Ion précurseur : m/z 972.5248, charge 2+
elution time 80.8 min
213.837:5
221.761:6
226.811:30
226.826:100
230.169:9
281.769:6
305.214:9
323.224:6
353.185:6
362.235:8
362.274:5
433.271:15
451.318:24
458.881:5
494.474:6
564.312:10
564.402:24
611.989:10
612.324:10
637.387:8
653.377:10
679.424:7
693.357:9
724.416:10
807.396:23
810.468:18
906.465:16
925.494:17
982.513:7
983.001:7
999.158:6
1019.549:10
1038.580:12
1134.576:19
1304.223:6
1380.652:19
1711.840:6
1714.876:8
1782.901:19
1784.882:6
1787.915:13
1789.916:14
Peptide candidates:
1. [TMTpro]-GAMENVIDMDLK[TMTpro] (99%)
Modified residues: a TMTpro tag on the N-terminus and a TMTpro tag on K12
Theoretical neutral mass: 1943.0353 Da
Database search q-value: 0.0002
From protein: Tail-specific protease (prc, Q6MP94)
Position in protein: 281-292
Neutral mass: 1943.035 Da
Residues whose order the peaks leave open: none
Fragment matches: 451.318 [y1] | 564.402 [y2] | 679.424 [y3] | 810.468 [y4] | 925.494 [y5] | 1038.580 [y6] | 362.235 [b1] | 433.271 [b2] | 564.312 [b3] | 693.357 [b4] | 807.396 [b5] | 906.465 [b6] | 1019.549 [b7] | 1134.576 [b8] | 1380.652 [b10] | 305.214 [cleaved tag]

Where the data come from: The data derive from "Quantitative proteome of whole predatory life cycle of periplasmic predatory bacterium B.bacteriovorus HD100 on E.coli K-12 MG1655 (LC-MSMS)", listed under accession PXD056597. Organism of origin: Bdellovibrio bacteriovorus HD100. Sample details: strain: HD100 and K-12 MG1655; material: cell pellet; genotype: wild type; medium: Ca/HEPES buffer. Peptides were produced with trypsin as the protease. Instrument = Orbitrap Fusion Lumos.